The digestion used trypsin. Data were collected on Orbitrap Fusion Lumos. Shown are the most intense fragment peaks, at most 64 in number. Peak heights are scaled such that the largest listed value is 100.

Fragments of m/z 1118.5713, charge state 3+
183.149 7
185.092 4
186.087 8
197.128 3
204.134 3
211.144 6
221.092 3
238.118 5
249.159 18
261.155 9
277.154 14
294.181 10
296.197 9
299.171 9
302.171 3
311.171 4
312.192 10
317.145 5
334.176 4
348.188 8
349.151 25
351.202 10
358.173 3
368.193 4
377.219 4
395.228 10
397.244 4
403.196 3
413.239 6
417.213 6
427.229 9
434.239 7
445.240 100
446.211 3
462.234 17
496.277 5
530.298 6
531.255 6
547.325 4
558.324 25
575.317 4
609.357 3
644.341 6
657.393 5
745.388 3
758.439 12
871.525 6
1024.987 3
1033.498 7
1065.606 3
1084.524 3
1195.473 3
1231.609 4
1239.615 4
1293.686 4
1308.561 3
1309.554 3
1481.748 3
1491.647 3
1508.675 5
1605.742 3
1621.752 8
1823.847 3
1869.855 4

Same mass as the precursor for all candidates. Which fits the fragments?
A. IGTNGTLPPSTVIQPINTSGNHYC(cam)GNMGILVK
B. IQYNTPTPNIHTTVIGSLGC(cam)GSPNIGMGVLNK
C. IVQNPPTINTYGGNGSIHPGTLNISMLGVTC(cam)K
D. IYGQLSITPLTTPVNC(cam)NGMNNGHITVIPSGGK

IYGQLSITPLTTPVNC(cam)NGMNNGHITVIPSGGK, labeled D.

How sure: firm, 99%
Peaks accounted for: {"PL-CO internal": 183.149, "PS internal": 185.092, "GQ internal": 186.087, "PV internal": 197.128, "y2+": 204.134, "PL internal": 211.144, "YG internal": 221.092, "a2+": 249.159, "y3+": 261.155, "b2+": 277.154, "ITP-H2O internal": 294.181, "GQL internal": 299.171, "SIT internal": 302.171, "PVN internal": 311.171, "ITP internal": 312.192, "b3+": 334.176, "y4+": 348.188, "YGQ internal": 349.151, "VIPS internal": 397.244, "TPLT internal": 413.239, "y5-H2O+": 427.229, "a4+": 434.239, "y5+": 445.240, "b4+": 462.234, "y10-NH3++": 496.277, "a5+": 547.325, "y6+": 558.324, "b5+": 575.317, "PLTTPV internal": 609.357, "b6-H2O+": 644.341, "y7+": 657.393, "y8+": 758.439, "y9+": 871.525, "y20-NH3++": 1024.987, "y20++": 1033.498, "y11+": 1065.606, "y24++": 1239.615, "y13+": 1293.686, "y15+": 1481.748, "y18+": 1869.855}